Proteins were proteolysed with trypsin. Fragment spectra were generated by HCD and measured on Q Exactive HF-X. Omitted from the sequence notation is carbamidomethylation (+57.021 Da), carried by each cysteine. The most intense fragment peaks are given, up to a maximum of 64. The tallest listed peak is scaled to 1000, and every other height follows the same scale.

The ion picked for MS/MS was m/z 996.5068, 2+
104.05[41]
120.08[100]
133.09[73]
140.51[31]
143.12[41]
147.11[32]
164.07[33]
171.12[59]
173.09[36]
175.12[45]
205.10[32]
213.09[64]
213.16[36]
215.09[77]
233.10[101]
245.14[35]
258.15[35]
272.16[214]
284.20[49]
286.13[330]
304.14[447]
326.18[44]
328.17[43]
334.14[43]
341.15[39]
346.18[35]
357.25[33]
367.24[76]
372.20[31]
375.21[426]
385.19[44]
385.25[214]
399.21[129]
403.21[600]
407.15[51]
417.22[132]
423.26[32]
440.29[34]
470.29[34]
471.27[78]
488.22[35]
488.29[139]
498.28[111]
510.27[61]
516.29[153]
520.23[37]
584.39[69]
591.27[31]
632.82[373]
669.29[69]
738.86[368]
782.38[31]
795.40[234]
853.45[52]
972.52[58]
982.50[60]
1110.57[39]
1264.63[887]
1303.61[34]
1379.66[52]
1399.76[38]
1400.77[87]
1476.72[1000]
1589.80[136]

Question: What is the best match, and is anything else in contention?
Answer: MTAVLPDPGQELTESFTR
Chance of being right: 99%

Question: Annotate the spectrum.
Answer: 104.05 is immonium M, 120.08 is immonium F, 143.12 is internal AV-CO, 171.12 is internal AV, 173.09 is internal TA, 175.12 is y1, 205.10 is a2, 213.09 is internal PD, 213.16 is internal VL, 215.09 is b2-H2O, 233.10 is b2, 272.16 is internal TAV, 284.20 is internal AVL, 286.13 is b3-H2O, 304.14 is b3, 326.18 is internal LPD, 375.21 is a4, 385.19 is b4-H2O, 385.25 is internal TAVL, 403.21 is b4, 488.29 is a5, 498.28 is b5-H2O, 510.27 is y4, 516.29 is b5, 632.82 is y11(2+), 738.86 is y13(2+), 795.40 is y14(2+), 853.45 is y7, 982.50 is y8, 1264.63 is y11, 1379.66 is y12, 1476.72 is y13, 1589.80 is y14

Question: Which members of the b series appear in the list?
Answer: b2, b3, b4 and b5.

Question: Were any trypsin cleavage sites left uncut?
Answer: Zero missed sites.